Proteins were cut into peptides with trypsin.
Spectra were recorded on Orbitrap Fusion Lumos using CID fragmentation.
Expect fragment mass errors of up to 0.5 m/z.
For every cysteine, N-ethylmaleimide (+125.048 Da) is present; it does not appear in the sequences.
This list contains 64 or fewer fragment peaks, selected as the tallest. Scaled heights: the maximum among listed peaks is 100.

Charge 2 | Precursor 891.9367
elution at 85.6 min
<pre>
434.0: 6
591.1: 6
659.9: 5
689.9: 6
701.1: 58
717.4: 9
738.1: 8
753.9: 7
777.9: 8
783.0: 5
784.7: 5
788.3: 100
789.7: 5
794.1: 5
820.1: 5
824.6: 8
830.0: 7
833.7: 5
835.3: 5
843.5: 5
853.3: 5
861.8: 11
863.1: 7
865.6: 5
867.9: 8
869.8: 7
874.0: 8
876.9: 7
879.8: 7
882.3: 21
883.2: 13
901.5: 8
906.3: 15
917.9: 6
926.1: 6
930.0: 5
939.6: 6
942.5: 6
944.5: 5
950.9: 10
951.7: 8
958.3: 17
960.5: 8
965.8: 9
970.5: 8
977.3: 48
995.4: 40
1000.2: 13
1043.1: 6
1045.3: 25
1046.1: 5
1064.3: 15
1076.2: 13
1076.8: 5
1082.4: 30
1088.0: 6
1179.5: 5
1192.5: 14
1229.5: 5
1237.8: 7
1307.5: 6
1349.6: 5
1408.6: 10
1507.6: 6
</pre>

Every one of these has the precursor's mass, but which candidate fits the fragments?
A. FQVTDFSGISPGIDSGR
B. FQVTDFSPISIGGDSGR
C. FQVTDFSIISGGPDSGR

Answer: A, FQVTDFSGISPGIDSGR. The b and y ion matches total 18 for A, 12 for B and 11 for C.

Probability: 0.99
Peak assignments: 434.0 y4, 701.1 y7, 788.3 y8, 901.5 y9, 958.3 y10, 1045.3 y11, 1192.5 y12, 1307.5 y13, 1408.6 y14, 1507.6 y15, 591.1 b5, 882.3 b8, 995.4 b9, 1082.4 b10, 1179.5 b11, 1349.6 b13, 977.3 b9-H2O, 1064.3 b10-H2O, 883.2 b8 M+1, 1046.1 y11 M+1